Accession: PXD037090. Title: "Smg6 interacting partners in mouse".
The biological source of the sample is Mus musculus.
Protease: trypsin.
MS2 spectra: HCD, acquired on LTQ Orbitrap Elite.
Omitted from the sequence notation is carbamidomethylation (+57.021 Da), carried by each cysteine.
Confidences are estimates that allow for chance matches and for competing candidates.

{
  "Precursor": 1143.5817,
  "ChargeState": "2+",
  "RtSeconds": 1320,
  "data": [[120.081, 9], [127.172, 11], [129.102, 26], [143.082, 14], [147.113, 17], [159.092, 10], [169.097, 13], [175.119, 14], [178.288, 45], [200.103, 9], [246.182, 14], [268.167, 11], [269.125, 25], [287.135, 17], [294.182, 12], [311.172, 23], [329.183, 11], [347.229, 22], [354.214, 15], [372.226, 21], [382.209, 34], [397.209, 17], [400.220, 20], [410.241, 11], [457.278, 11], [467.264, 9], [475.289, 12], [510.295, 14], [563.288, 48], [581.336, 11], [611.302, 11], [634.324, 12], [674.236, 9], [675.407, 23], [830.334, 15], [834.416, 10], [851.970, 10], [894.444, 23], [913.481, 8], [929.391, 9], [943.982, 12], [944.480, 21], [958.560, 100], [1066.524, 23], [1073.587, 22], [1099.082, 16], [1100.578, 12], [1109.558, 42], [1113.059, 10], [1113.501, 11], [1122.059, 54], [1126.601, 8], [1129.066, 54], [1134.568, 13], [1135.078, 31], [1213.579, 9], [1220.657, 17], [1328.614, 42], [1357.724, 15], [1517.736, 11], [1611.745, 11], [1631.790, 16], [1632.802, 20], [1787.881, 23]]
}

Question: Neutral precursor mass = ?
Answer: 2285.149 Da = 2 × (m/z − 1.00728).

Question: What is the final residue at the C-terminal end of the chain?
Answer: K (lysine).

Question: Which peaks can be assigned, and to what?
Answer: 120.081 [immonium F], 129.102 [y1-H2O], 147.113 [y1], 200.103 [b3], 246.182 [y2], 269.125 [b4-H2O], 287.135 [b4], 311.172 [int(SLQ-H2O)], 329.183 [int(SLQ)], 347.229 [y3], 372.226 [a5], 382.209 [b5-H2O], 400.220 [b5], 457.278 [y4-H2O], 475.289 [y4], 675.407 [y6], 894.444 [y16(2+)], 943.982 [y17(2+)], 944.480 [y17(2+) M+1], 958.560 [y9], 1066.524 [b11], 1073.587 [y10], 1134.568 [precursor-H2O(2+)], 1135.078 [precursor-NH3(2+)], 1213.579 [b12], 1220.657 [y11], 1328.614 [b13], 1357.724 [y12], 1517.736 [y13], 1611.745 [b16], 1631.790 [y14], 1632.802 [y14 M+1], 1787.881 [y16]

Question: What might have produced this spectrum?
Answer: AGASIVGVNCHFDPSVSLQTVK (prob. 99%)

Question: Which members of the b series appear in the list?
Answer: b3, b4, b5, b11, b12, b13 and b16.

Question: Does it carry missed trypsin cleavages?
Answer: The peptide contains none.